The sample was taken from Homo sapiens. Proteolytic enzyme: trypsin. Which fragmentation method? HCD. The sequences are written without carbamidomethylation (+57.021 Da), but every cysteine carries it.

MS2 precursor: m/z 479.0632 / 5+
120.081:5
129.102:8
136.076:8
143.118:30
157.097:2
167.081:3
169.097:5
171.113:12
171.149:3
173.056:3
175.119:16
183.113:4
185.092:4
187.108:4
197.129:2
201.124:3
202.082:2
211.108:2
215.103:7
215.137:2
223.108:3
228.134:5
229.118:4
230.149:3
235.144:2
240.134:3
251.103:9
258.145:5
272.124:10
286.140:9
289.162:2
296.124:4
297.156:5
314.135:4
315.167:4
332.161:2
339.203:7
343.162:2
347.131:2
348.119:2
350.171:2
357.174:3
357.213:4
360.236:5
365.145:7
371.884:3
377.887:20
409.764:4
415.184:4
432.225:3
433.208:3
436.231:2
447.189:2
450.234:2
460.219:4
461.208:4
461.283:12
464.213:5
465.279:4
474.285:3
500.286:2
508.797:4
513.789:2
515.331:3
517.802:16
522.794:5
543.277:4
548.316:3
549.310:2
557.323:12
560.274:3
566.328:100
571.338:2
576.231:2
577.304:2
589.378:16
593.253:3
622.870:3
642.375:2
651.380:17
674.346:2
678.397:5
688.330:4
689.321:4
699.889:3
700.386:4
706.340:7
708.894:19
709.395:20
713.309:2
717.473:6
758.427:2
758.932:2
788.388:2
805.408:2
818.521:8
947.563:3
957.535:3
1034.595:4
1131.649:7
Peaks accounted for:
- y1, 175.119
- y3, 360.236
- y4, 461.283
- y5, 589.378
- y5^3+, 197.129
- y6, 717.473
- y7, 818.521
- y7^2+, 409.764
- y8, 947.563
- y8^2+, 474.285
- y9, 1034.595
- y9^2+, 517.802
- y10, 1131.649
- y10^2+, 566.328
- y10^3+, 377.887
- y11^2+, 622.870
- y12^2+, 651.380
- y13^2+, 708.894
- y14^2+, 758.427
- y18^2+, 957.535
- b2, 228.134
- b3, 315.167
- b6, 706.340
- b7, 805.408
- y8-18^2+, 465.279
- y9-18^2+, 508.797
- y10-18^2+, 557.323
- y12-18^2+, 642.375
- y13-18^2+, 699.889
- y13-17^2+, 700.386
- b2-17, 211.108
- b3-18, 297.156
- b4-18, 460.219
- b4-17, 461.208
- b5-17, 560.274
- b6-18, 688.330
- b6-17, 689.321
- b7-17, 788.388
- int. VA-28, 143.118
- int. PS-28, 157.097
- int. PS-18, 167.081
- int. VA, 171.113
- int. DG, 173.056
- int. PS, 185.092
- int. VD-28, 187.108
- int. VE-28, 201.124
- int. NS, 202.082
- int. VD, 215.103
- int. SY-28, 223.108
- int. VE, 229.118
- int. TK, 230.149
- int. SY, 251.103
- int. VDG, 272.124
- int. AVD, 286.140
- int. PSE-18, 296.124
- int. PSE, 314.135
- int. SYV-18, 332.161
- int. AVDG, 343.162
- int. SYV, 350.171
- int. NSY, 365.145
- int. PSET, 415.184
- int. NSYV, 464.213
- int. PSETK, 543.277
- imm Y, 136.076
- y13^2+ 13C, 709.395
- y14^2+ 13C, 758.932
Possible peptides: {"INSYVEVAVDGLPSETKKTGKR": "confident"}
Mods: none | Intensity explained: 83% | Bond coverage: 18 of 21 | Source protein: NEDD4-like E3 ubiquitin-protein ligase WWP2 (WWP2, O00308) | Residues: 38-59 | Species: Homo sapiens